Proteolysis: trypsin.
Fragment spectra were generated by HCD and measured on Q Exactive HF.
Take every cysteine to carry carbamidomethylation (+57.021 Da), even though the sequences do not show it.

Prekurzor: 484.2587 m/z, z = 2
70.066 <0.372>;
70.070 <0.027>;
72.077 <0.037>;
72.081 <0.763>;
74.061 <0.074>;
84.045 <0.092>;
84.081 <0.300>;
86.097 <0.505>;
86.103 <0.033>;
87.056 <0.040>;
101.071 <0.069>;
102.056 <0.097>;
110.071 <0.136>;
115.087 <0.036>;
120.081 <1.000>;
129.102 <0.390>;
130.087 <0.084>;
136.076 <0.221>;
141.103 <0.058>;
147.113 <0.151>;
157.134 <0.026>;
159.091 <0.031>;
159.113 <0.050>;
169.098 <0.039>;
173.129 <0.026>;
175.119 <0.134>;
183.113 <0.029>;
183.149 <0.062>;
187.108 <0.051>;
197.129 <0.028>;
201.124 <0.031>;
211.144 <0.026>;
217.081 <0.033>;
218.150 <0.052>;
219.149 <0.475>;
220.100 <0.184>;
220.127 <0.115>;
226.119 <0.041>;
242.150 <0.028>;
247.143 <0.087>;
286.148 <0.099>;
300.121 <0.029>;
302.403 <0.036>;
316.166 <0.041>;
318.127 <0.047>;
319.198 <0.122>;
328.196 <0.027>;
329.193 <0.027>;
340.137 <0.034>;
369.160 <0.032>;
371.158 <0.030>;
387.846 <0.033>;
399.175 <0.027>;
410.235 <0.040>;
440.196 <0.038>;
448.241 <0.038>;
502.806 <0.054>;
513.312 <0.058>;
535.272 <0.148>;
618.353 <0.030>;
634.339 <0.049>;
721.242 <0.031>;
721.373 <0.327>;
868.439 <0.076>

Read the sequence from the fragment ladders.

The neutral mass is 966.503 Da for the 2+ precursor at m/z 484.2587.

y series, C-terminal end first, starting from the mass of water plus a proton (19.018):
y1 147.113: +128.095 = K
y2 218.150: +71.037 = A
y3 319.198: +101.048 = T
y4 448.241: +129.043 = E
y5 535.272: +87.031 = S
y6 634.339: +99.067 = V
y7 721.373: +87.034 = S
y8 868.439: +147.066 = F
Step from the final y ion to the whole peptide (MH+): 99.07 = V

For the matched peptide, VFSVSETAK, the calculated mass is 966.502 Da.

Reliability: confident, 99%
Fragment matches: imm(V) at 72.081, imm(T) at 74.061, imm(E-H2O) at 84.045, imm(K-NH3) at 84.081, imm(E) at 102.056, imm(F) at 120.081, y1-H2O at 129.102, y1-NH3 at 130.087, y1 at 147.113, internal SV-CO at 159.113, internal SV-H2O at 169.098, internal SV at 187.108, y2-NH3 at 201.124, internal SE at 217.081, y2 at 218.150, a2 at 219.149, b2 at 247.143, b3-H2O at 316.166, y3 at 319.198, y4 at 448.241, y5 at 535.272, y6 at 634.339, y7 at 721.373, y8 at 868.439